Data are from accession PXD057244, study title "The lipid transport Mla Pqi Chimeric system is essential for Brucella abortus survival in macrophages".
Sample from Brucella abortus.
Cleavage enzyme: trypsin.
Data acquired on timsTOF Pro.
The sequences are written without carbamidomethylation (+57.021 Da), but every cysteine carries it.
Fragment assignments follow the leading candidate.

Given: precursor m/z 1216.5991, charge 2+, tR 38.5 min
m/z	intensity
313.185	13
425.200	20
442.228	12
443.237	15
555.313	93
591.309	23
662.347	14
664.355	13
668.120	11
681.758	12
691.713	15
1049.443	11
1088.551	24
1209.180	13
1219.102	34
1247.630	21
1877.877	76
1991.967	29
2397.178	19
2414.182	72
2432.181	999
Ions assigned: 591.309 y5+, 662.347 y6+ +A, 1247.630 y13+, 1877.877 y19+, 442.228 b4+, 555.313 b5+ +L, 425.200 b4-NH3+, 2432.181 prec+
Top hit: QIEALPTTSEN(deam)GTAAGDIASLSER, 0.50; anything else, 0.50
Observed mass: 2431.184 Da